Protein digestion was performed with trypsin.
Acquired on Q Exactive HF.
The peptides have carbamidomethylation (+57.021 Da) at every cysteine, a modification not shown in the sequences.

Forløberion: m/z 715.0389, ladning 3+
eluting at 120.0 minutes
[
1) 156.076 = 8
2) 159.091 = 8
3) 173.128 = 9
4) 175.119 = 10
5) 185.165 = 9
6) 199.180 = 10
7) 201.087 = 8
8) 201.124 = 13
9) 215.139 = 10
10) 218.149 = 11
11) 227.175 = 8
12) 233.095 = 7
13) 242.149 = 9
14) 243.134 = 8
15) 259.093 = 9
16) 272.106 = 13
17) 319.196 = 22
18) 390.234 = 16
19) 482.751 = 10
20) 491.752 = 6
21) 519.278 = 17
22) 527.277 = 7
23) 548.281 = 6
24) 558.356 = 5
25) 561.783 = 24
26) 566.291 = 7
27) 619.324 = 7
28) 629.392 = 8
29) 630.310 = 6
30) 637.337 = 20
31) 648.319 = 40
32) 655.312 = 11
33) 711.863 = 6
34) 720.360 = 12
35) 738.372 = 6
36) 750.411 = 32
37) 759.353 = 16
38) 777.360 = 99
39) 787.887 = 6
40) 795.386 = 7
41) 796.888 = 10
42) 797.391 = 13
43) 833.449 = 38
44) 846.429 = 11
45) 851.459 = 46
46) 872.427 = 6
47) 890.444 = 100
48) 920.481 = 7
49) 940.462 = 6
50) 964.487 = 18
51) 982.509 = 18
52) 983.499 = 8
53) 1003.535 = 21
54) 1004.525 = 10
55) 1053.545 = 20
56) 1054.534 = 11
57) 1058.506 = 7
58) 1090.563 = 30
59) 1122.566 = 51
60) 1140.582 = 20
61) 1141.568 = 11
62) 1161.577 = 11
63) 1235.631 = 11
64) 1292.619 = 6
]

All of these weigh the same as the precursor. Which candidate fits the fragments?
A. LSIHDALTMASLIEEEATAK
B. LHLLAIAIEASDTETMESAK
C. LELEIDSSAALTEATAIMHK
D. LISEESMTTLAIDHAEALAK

A. Ion types: b and y; matched: 21 for A, 2 for B, 1 for C and 2 for D.

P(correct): 0.99
What each peak is: a2 (173.128), internal LI-28 (199.180), internal EA (201.087), b2 (201.124), internal LT (215.139), y2 (218.149), internal LI (227.175), internal TM (233.095), internal IE (243.134), internal EE (259.093), y3 (319.196), y4 (390.234), b9-18^2 (482.751), b9^2 (491.752), y5 (519.278), b10^2 (527.277), b5-18 (548.281), b11-18^2 (561.783), b5 (566.291), b6-18 (619.324), y6-18 (630.310), b6 (637.337), y6 (648.319), b7 (750.411), y7-18 (759.353), y7 (777.360), b8-18 (833.449), b8 (851.459), y8-18 (872.427), y8 (890.444), b9-18 (964.487), b9 (982.509), y9 (1003.535), b10 (1053.545), y10 (1090.563), b11-18 (1122.566), b11 (1140.582), y11 (1161.577), b12-18 (1235.631), y12 (1292.619)